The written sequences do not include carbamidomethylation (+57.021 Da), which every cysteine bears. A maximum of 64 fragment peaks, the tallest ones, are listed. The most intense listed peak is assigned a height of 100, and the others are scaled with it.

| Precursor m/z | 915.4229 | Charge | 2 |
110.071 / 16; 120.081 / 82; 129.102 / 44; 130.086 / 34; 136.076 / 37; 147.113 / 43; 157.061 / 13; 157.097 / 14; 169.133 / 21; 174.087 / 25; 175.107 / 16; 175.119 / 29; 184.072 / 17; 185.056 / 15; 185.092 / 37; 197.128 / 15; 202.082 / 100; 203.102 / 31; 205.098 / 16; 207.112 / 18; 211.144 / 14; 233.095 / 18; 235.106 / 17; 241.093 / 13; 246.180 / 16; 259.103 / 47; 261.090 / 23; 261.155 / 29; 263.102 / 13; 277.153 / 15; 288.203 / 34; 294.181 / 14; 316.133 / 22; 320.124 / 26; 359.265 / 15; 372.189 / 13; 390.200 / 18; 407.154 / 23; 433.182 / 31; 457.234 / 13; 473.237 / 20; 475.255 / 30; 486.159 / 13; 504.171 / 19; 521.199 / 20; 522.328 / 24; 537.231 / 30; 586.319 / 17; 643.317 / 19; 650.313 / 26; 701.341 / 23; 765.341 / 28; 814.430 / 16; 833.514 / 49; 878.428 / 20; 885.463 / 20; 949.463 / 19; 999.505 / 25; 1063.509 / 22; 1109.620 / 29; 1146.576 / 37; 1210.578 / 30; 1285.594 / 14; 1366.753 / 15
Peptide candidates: {"NSGFDVFNALDLM[+15.9949]ENK": "99%"}
PTMs: oxidation on M13
Calculated monoisotopic mass: 1828.8302 Da
Cleavages seen: 13 of 15
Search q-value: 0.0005
Protein match: Glycylpeptide N-tetradecanoyltransferase (LOC118279516, A0A2H1WVX7)
Position in protein: 419-434
Species: Spodoptera frugiperda
Residues the ladder does not order: N1-S2, F4-D5
Ion assignments: 120.081: immonium F; 129.102: y1-H2O; 130.086: y1-NH3; 147.113: y1; 174.087: a2; 184.072: b2-H2O; 185.056: b2-NH3; 202.082: b2; 205.098: int GF; 235.106: int FD-CO; 241.093: b3-H2O; 259.103: b3; 261.155: y2; 263.102: int FD; 320.124: int GFD; 372.189: y3-H2O; 390.200: y3; 407.154: int SGFD; 473.237: y4-CH4SO; 504.171: b5-NH3; 521.199: b5; 537.231: y4; 586.319: y5-CH4SO; 650.313: y5; 701.341: y6-CH4SO; 765.341: y6; 814.430: y7-CH4SO; 878.428: y7; 885.463: y8-CH4SO; 949.463: y8; 999.505: y9-CH4SO; 1063.509: y9; 1146.576: y10-CH4SO; 1210.578: y10

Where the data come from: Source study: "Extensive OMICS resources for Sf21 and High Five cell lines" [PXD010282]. Species in the dataset: Spodoptera frugiperda and Trichoplusia ni. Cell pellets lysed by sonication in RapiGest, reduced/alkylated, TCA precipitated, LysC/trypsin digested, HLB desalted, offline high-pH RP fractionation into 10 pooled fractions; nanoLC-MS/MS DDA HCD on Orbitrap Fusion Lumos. Sample conditions: strain: Sf21; material: cells; extract: tryptic peptides, high pH reversed-phase prefractionated; method: MaxQuant Andromeda peak list, HCD FTMS. The proteins were cleaved with trypsin. Multiply charged fragments may be listed at their singly charged m/z, since the data were charge-deconvoluted.